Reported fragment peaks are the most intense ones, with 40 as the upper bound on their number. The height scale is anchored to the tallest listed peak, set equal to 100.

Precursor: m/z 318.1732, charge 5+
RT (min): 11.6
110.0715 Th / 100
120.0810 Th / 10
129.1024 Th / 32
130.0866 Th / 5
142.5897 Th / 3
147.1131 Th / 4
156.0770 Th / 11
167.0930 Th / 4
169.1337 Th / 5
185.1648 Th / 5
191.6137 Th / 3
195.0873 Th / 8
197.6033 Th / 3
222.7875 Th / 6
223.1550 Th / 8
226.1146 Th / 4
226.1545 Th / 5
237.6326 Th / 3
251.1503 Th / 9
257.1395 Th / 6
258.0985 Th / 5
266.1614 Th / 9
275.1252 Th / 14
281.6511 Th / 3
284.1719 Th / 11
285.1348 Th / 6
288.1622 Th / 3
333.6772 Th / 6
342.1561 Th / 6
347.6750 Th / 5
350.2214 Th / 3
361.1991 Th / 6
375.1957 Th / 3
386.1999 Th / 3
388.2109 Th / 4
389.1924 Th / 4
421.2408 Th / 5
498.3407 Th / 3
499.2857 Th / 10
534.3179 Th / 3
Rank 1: SKGHFHM[+15.9949]IVIHHK (prob. 0.90)
Calculated mass: 1585.8300 Da
Mass error: -0.2 ppm
Species: Homo sapiens
Order not shown by the fragments: S1-H6, M7-V9, I10-H11
Explained peaks: {"110.0715": "immonium H", "129.1024": "y(1)-H2O+", "275.1252": "internal-HH", "284.1719": "y(2)+", "120.0810": "immonium F", "251.1503": "internal-IH", "266.1614": "y(2)-H2O+", "223.1550": "internal-IH-CO", "195.0873": "internal-GH", "285.1348": "internal-HF", "342.1561": "internal-GHF", "257.1395": "internal-HF-CO", "130.0866": "y(1)-NH3+", "347.6750": "b(6)++", "167.0930": "internal-GH-CO", "147.1131": "y(1)+", "388.2109": "internal-IHH", "142.5897": "y(2)++", "350.2214": "internal-VIH", "534.3179": "y(4)+"}

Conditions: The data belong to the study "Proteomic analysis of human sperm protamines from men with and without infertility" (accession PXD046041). The biological source of the sample is Homo sapiens. Protease: trypsin. Run on Orbitrap Fusion Lumos.